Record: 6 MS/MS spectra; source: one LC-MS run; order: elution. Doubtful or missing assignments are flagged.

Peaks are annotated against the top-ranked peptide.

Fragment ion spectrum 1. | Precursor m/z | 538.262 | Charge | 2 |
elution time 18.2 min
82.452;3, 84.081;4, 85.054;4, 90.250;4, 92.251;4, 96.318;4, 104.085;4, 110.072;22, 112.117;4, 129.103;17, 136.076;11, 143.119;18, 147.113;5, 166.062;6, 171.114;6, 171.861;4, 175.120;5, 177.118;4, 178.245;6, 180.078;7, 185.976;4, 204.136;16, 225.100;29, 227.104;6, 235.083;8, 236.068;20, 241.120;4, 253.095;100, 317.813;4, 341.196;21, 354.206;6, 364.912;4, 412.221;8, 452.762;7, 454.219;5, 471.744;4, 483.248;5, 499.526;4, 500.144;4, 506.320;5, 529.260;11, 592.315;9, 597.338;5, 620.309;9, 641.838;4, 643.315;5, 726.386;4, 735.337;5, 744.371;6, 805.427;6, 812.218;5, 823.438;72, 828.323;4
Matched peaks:
* 147.113 = y1
* 204.136 = y2
* 341.196 = y3
* 597.338 = y5
* 726.386 = y6
* 823.438 = y7
* 412.221 = y7²⁺
* 253.095 = b2
* 735.337 = b6
* 129.103 = y1-H2O
* 805.427 = y7-H2O
* 471.744 = y8-H2O²⁺
* 235.083 = b2-H2O
* 225.100 = a2
* 529.260 = precursor-H2O²⁺
* 227.104 = int(PE)
* 483.248 = int(PEIE(me))
* 620.309 = int(PEIE(me)H)
* 84.081 = imm K-NH3
* 110.072 = imm H
Peptide candidates:
1. DHPEIE(me)HGK, probability 0.85

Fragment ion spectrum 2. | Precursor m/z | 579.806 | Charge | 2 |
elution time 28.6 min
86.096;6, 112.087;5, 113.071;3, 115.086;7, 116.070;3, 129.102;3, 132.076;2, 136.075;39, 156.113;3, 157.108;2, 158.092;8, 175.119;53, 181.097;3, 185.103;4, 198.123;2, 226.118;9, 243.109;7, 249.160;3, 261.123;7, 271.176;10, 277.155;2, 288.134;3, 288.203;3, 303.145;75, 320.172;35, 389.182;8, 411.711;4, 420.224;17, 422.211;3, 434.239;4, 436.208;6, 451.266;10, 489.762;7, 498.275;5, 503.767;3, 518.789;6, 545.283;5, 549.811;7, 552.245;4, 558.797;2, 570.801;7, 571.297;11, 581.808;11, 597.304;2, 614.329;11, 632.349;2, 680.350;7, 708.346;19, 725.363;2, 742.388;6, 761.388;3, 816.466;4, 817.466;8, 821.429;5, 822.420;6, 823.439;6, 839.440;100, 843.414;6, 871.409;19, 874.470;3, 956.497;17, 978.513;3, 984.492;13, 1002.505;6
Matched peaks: no ion series assigned
Peptide candidates: not identified

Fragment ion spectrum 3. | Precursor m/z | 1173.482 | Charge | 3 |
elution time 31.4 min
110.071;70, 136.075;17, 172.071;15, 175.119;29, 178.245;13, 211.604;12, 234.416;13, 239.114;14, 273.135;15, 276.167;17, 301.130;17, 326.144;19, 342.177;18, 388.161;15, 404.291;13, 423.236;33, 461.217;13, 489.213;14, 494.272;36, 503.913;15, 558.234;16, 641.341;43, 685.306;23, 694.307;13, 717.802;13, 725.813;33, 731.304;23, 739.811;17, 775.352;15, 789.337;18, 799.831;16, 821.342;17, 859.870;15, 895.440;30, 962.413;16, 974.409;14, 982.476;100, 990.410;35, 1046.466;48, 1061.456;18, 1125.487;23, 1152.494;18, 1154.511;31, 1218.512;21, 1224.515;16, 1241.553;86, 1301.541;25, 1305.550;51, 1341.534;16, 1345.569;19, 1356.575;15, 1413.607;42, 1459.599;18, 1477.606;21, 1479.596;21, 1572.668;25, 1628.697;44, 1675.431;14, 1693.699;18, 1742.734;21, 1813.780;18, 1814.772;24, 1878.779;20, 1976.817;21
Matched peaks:
* 175.119 = y1
* 276.167 = y2
* 423.236 = y3
* 494.272 = y4
* 641.341 = y5
* 1046.466 = y9
* 1218.512 = y11
* 1305.550 = y12
* 1477.606 = y14
* 342.177 = b4
* 974.409 = b9
* 1224.515 = b11
* 895.440 = y8-CH4SO
* 982.476 = y9-CH4SO
* 1241.553 = y12-CH4SO
* 1356.575 = y13-CH4SO
* 1413.607 = y14-CH4SO
* 1459.599 = y14-H2O
* 326.144 = int(STH)
* 388.161 = int(YSH)
* 489.213 = int(HYST)
* 110.071 = imm H
* 136.075 = imm Y
Peptide candidates:
1. IGGNMNYSHYSTHYANGGN(deam)GDSGDSGNM(ox)FAFTR picked at isotope +2, probability 0.50
2. IGGNMNYSHYSTHYAN(deam)GGNGDSGDSGNM(ox)FAFTR picked at isotope +2, probability 0.35

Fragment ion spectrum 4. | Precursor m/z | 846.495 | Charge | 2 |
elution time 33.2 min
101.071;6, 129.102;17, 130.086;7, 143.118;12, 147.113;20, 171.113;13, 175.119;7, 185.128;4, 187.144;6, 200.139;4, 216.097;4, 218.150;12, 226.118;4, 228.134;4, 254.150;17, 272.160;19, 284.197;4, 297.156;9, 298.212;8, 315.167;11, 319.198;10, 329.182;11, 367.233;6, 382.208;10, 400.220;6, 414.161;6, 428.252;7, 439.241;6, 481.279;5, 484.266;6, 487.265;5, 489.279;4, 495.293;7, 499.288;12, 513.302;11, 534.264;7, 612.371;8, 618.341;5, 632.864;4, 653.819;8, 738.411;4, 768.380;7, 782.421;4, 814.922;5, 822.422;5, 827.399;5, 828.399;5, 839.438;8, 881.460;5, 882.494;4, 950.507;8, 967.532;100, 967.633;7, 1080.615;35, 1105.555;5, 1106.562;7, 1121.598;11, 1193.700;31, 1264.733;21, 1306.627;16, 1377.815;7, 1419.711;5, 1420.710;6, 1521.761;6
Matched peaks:
* 147.113 = y1
* 218.150 = y2
* 967.532 = y9
* 484.266 = y9²⁺
* 1080.615 = y10
* 1193.700 = y11
* 1264.733 = y12
* 1377.815 = y13
* 315.167 = b3
* 428.252 = b4
* 499.288 = b5
* 612.371 = b6
* 129.102 = y1-H2O
* 130.086 = y1-NH3
* 200.139 = y2-H2O
* 272.160 = y3-NH3
* 950.507 = y9-NH3
* 297.156 = b3-H2O
* 481.279 = b5-H2O
* 185.128 = int(LA)
* 216.097 = int(SQ)
* 226.118 = int(PQ)
* 298.212 = int(LAL)
* 329.182 = int(SQL)
* 400.220 = int(SQLA)
* 439.241 = int(PQGR)
* 101.071 = imm Q
Peptide candidates:
1. VSQLALLPQGRPE(me)AAK, probability 0.35

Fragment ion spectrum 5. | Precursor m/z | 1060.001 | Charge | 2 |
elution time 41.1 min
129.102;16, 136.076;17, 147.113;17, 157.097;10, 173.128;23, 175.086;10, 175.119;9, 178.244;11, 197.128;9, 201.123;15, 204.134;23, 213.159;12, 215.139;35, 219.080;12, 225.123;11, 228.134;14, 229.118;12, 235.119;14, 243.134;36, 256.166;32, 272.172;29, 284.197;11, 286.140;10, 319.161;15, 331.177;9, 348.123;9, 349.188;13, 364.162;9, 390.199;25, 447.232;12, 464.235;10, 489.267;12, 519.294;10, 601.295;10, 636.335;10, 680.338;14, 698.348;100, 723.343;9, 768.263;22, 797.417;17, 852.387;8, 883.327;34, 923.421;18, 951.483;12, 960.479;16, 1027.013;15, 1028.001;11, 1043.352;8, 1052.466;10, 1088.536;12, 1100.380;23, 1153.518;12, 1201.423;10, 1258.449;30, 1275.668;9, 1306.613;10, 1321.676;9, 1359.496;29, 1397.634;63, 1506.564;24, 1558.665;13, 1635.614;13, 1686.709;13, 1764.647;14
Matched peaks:
* 147.113 = y1
* 204.134 = y2
* 319.161 = y3
* 390.199 = y4
* 489.267 = y5
* 636.335 = y6
* 951.483 = y9
* 1088.536 = y10
* 243.134 = b2
* 129.102 = y1-H2O
* 723.343 = y14-NH3²⁺
* 225.123 = b2-H2O
* 215.139 = a2
* 1028.001 = precursor-CH4SO²⁺
Peptide candidates:
1. (ac)-TVVEGEGGM(ox)IHSDIFVADGK, probability 0.40

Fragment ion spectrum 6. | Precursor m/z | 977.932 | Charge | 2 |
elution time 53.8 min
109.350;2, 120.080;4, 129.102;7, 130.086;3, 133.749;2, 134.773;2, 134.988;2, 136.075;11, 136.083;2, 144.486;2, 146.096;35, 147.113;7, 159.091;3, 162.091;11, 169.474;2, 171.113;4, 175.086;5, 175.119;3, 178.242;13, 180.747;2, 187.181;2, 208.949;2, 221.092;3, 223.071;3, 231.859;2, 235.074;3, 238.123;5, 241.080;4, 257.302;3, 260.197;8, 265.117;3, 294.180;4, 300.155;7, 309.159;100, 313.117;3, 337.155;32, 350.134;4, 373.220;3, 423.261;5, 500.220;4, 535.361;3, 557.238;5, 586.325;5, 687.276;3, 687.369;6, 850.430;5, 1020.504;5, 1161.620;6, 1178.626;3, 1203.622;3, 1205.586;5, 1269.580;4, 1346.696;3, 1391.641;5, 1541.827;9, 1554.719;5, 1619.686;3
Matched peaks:
* 147.113 = y1
* 260.197 = y2
* 423.261 = y3
* 586.325 = y4
* 687.369 = y5
* 850.430 = y6
* 1269.580 = y10
* 337.155 = b2
* 500.220 = b3
* 557.238 = b4
* 129.102 = y1-H2O
* 130.086 = y1-NH3
* 1020.504 = y8-CH4SO
* 1205.586 = y10-CH4SO
* 1391.641 = y12-CH4SO
* 1554.719 = y13-CH4SO
* 162.091 = a1
* 309.159 = a2
* 221.092 = int(YG)
* 235.074 = int(SM(ox))
* 265.117 = int(YT)
* 350.134 = int(YGE)
* 120.080 = imm F
* 136.075 = imm Y
Peptide candidates:
1. (+26)-YFYGEGQSM(ox)YTYYLK, probability 0.90

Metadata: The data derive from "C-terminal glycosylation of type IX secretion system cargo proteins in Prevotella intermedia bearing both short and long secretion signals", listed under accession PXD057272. Source organism: Prevotella intermedia ATCC 25611 = DSM 20706. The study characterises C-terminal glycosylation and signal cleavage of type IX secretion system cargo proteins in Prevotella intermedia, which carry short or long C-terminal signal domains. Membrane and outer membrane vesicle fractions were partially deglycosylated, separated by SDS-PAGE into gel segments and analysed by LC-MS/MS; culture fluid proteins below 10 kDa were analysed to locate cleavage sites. The sample: strain: ATCC 25611; medium: brain-heart infusion and tryptic soy broth with hemin, vitamin K and cysteine; time: 24 h growth. For digestion, trypsin was used. The experiment used Orbitrap Fusion Lumos as its mass spectrometer.